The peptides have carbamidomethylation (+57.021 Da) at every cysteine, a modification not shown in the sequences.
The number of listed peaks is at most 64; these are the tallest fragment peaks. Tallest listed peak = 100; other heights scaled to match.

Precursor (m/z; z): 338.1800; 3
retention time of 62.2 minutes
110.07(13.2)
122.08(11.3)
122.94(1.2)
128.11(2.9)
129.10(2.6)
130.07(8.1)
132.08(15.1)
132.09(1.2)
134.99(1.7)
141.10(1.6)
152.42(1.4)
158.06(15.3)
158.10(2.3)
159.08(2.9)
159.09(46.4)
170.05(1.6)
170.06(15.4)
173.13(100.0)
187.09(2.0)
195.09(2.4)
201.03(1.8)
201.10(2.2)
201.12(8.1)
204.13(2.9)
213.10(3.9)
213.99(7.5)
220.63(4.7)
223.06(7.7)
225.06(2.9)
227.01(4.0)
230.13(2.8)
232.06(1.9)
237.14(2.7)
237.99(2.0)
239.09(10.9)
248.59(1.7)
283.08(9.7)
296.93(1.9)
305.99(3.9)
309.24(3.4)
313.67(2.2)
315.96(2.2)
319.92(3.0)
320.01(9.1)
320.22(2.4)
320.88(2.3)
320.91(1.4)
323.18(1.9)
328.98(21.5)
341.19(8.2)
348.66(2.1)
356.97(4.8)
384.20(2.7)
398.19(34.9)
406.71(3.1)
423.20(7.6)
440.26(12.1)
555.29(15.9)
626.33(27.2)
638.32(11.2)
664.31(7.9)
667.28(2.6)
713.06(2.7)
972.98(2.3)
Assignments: y(2) +GK (204.13), y(3) +H (341.19), y(4) +V (440.26), y(4)(2+) (220.63), y(5) +D (555.29), y(6) +A (626.33), y(6)(2+) (313.67), y(7)(2+) +W (406.71), b(2) +SL (201.12), y(1)-18 (129.10), y(3)-18 (323.18), y(7)-17(2+) (398.19), a(2) (173.13), internal HG (195.09), internal VH (237.14), internal ADVH (423.20), immonium H (110.07), immonium W (159.09)
Best candidate: SLWADVHGK - 99%
Modifications: none | Protein: T-complex protein 10A homolog 1 (TCP10L, Q8TDR4) | Taxon: Homo sapiens | Stretches of unproven order: S1-L2, G8-K9

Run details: Sample origin: Homo sapiens. The proteins underwent trypsin digestion. Precursor fragmentation: HCD.